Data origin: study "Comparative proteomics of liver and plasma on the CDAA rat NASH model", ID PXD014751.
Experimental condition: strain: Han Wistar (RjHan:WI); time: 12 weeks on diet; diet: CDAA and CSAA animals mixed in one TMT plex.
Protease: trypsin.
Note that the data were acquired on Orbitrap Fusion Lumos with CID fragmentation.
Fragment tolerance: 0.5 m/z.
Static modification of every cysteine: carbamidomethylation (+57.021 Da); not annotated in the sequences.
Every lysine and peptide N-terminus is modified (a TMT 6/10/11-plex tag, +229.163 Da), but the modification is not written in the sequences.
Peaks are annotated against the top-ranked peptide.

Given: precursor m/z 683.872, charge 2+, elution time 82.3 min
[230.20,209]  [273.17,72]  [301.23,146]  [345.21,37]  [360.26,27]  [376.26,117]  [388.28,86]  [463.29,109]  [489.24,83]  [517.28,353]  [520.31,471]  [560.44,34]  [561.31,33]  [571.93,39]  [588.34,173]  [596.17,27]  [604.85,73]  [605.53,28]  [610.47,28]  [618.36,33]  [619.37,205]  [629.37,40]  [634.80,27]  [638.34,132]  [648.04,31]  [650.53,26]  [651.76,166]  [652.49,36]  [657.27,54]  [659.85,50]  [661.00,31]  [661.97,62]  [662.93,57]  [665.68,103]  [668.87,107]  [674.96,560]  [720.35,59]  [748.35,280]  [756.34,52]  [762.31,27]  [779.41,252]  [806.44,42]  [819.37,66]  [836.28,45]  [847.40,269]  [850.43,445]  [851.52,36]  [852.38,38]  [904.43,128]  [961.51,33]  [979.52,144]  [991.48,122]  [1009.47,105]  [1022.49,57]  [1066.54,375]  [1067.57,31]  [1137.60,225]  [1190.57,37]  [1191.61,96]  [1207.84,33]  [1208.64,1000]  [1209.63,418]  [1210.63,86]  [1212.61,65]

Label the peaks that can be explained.
y1	376.26
y2	463.29
y3	520.31
y4	619.37
y5	779.41
y6	850.43
y7	979.52
y8	1066.54
b1	301.23
b2	388.28
b3	517.28
b4	588.34
b5	748.35
b6	847.40
b7	904.43
b8	991.48
y5-NH3	762.31
y7-H2O	961.51
a1	273.17
a2	360.26
a3	489.24
a5	720.35
a6	819.37
p-H2O^2	674.96
y6 iso1	851.52
y8 iso1	1067.57

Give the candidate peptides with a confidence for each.
ASEACVGSK
P(correct): 0.99